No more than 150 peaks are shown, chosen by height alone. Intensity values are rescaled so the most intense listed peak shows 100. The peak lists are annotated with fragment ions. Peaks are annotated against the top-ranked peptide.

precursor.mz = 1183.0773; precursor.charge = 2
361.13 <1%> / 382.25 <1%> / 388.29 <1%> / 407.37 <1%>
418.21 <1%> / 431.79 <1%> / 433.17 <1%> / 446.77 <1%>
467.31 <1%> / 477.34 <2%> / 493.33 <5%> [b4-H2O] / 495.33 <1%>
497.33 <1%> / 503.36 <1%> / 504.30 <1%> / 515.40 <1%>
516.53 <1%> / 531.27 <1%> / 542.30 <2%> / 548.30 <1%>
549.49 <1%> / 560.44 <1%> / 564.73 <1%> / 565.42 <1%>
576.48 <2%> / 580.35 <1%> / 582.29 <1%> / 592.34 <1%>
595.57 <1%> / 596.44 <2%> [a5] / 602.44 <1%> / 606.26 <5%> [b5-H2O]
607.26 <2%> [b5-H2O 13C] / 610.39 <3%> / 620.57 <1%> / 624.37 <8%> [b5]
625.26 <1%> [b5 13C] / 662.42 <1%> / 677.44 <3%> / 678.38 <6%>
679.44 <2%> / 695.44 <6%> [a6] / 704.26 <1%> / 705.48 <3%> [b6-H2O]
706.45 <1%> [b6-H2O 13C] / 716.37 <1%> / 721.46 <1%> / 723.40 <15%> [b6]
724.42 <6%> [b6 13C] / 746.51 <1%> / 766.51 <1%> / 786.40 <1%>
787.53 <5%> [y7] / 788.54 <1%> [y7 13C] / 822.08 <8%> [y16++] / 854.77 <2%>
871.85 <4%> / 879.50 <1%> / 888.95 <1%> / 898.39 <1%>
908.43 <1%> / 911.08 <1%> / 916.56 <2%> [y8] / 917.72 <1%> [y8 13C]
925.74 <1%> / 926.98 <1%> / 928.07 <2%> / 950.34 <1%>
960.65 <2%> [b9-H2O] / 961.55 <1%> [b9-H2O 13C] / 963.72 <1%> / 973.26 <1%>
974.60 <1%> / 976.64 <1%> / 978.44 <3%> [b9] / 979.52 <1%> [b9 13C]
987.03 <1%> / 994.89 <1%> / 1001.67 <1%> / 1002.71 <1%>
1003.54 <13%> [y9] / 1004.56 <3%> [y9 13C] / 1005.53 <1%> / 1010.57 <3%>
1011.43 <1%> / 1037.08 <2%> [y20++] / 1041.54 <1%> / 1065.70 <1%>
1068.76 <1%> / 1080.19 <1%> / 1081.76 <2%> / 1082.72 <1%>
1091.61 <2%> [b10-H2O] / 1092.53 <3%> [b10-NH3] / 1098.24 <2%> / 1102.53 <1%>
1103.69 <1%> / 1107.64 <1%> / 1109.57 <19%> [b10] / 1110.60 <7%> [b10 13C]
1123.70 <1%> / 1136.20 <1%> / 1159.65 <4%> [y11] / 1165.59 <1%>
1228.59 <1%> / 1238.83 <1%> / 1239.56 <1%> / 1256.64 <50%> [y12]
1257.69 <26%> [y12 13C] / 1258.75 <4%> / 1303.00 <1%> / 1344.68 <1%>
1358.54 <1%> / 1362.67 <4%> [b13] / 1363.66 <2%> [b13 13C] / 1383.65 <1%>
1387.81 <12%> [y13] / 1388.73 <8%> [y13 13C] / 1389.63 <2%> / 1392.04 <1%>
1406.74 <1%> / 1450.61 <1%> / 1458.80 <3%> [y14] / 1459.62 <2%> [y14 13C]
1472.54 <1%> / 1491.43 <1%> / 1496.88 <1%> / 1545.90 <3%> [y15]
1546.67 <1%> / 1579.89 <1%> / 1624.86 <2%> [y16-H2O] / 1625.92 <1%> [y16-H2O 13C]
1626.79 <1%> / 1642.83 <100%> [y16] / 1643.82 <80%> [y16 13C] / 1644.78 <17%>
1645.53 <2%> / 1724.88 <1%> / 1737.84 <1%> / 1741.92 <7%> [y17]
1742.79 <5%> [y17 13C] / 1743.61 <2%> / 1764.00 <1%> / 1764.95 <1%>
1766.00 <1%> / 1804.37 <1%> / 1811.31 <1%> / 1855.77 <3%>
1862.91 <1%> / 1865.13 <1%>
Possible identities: {"EYAFLVPSAMPGVSEGQVDNVR": "99%"}
Bond coverage: 11 of 21
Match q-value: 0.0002
Protein's organism: Mycobacterium tuberculosis
Precursor neutral mass: 2364.140 Da

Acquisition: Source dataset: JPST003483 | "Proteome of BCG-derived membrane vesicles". Organism of origin: Mycobacterium tuberculosis variant bovis BCG. Sample conditions: strain: BCG; material: membrane vesicles; extract: SDS-PAGE in-gel tryptic digest. The proteins underwent trypsin digestion. The mass spectrometer was LTQ Orbitrap Velos Pro. Fragment masses are of low resolution, good to about 0.5 m/z.